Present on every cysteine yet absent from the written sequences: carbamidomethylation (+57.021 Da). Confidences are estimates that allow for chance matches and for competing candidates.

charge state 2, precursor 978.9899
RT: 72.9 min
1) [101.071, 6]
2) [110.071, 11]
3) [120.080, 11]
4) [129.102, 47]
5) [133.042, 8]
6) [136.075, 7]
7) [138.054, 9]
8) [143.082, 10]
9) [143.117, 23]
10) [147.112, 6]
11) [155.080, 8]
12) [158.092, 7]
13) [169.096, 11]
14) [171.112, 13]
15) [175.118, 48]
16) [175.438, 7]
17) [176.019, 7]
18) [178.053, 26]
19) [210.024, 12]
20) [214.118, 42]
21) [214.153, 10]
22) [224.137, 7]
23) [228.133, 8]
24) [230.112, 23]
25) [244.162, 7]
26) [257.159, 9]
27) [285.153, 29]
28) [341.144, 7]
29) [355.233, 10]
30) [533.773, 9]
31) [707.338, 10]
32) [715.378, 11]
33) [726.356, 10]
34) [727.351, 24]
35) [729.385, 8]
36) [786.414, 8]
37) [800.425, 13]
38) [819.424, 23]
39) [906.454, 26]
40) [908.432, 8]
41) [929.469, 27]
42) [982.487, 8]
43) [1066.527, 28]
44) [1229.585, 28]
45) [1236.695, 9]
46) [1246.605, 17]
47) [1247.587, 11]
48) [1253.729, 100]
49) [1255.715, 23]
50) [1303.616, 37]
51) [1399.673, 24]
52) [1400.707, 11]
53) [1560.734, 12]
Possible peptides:
1) AAAALCGLYHEAGQQLQR [0.99]
Modified residues: only the fixed ones
Calculated monoisotopic mass: 1955.9636 Da
Error: +0.9 ppm
Matched intensity: 35%
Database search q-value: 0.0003
Source protein: TNFAIP3-interacting protein 2 (Tnip2, Q99JG7)
Protein positions: 17-34
Taxon: Mus musculus
Neutral mass: 1955.965 Da
Order not shown by the fragments: L5-C6, G7-L8, G13-Q14, Q15-Q17
Matched peaks:
101.07	Imm-Q
110.07	Imm-H
133.04	Imm-C(cam)
136.08	Imm-Y
143.08	b2
158.09	y1-NH3
175.12	y1
214.12	b3
257.16	a4
285.15	b4
533.77	y9 2+
707.34	b14 2+
729.39	y6
800.43	y7
929.47	y8
1066.53	y9
1229.59	y10
1399.67	y12

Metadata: The biological source of the sample is Mus musculus. Proteomic profiling of small extracellular vesicles secreted by maturing osteoclasts differentiated from the mouse RAW264.7 cell line with RANKL and M-CSF. A single run of the vesicle fraction was analyzed to catalogue vesicle proteins. The proteins were cleaved with trypsin. Which instrument? Q Exactive.